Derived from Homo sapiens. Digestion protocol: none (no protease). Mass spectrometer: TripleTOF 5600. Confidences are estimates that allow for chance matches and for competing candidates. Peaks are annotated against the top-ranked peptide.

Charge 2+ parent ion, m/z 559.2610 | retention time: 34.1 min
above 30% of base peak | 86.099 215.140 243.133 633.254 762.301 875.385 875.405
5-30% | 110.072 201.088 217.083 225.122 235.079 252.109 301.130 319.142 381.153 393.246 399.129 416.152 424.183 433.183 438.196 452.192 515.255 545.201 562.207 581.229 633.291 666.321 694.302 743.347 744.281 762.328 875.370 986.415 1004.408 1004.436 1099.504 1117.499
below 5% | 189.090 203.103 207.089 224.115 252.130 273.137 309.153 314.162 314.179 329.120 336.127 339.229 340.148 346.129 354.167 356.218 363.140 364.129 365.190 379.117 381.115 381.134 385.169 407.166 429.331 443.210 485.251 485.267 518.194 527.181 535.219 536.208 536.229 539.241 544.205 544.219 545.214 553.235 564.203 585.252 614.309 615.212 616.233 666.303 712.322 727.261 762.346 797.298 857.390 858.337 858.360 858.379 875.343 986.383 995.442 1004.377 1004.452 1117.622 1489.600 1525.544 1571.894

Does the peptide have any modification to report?
No.

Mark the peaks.
y2 +HY 319.142; y3 +N 433.183; y5 +AE 633.254; y6 +E 762.301; y7 +I 875.385; y7 2+ 438.196; y8 +E 1004.436; b2 +LE 243.133; b3 +I 356.218; b4 +E 485.267; y2-H2O 301.130; y3-NH3 416.152; y4-H2O 544.219; y4-NH3 545.201; y5-NH3 616.233; y6-H2O 744.281; y7-H2O 857.390; y7-NH3 858.360; y8-H2O 986.415; b2-H2O 225.122; a2 215.140; int EA 201.088; int NH-CO 224.115; int NH 252.109; int ENH-H2O 363.140; int ENH 381.153; int EIEA 443.210; L/I immonium 86.099; H immonium 110.072

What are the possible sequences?
LEIEAENHY
Confidence in the match: secure, 99%
Alternatives: none close

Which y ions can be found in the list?
y2, y3, y5, y6, y7 and y8.

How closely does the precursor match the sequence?
The calculated m/z is 559.2617, so the error is -1.2 ppm.